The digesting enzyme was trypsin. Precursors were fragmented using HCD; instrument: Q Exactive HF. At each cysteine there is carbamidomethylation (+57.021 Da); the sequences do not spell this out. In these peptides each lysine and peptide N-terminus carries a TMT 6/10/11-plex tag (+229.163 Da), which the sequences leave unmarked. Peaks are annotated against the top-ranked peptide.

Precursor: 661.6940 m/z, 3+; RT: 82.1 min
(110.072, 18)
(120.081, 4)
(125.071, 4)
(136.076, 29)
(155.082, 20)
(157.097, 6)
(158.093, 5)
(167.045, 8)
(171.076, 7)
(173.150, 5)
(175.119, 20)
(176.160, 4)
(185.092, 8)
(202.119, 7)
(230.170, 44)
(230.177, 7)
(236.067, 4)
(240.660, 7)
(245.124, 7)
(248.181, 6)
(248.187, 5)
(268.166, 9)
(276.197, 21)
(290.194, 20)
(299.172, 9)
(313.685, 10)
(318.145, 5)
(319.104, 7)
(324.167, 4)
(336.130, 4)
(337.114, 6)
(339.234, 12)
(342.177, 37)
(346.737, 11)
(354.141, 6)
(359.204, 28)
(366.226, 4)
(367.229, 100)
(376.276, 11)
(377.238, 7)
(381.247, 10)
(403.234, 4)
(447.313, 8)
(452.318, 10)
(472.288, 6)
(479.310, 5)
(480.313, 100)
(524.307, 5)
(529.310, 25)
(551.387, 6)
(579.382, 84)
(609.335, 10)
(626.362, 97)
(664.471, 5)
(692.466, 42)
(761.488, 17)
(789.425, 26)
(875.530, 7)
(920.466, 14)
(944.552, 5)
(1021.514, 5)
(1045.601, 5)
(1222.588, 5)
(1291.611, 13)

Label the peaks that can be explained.
175.119 → y1+ +R
359.204 → y3+ +PS
472.288 → y4+ +L
529.310 → y5+ +G
626.362 → y6+ +P
313.685 → y6++
789.425 → y7+ +Y
920.466 → y8+ +M
1021.514 → y9+ +T
1222.588 → y12+ +GGS
1291.611 → y13+ +S(-h2o)
367.229 → b1+ +H
480.313 → b2+ +I
240.660 → b2++
579.382 → b3+ +V
290.194 → b3++
692.466 → b4+ +L
346.737 → b4++
761.488 → b5+ +S(-h2o)
381.247 → b5++
875.530 → b7+ +GG
158.093 → y1-NH3+
245.124 → y2-NH3+
342.177 → y3-NH3+
609.335 → y6-NH3+
944.552 → b8-H2O+
1045.601 → b9-H2O+
339.234 → a1+
452.318 → a2+
551.387 → a3+
664.471 → a4+
155.082 → internal PG
157.097 → internal PS-CO
185.092 → internal PS
268.166 → internal PGL
318.145 → internal YPG
110.072 → imm. H
136.076 → imm. Y
230.170 → whole tag

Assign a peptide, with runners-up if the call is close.
HIVLS(-h2o)GGSTMYPGLPSR (probable, 90%)

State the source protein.
Actin-related protein 2 (ACTR2, P61160), residues 300 to 316.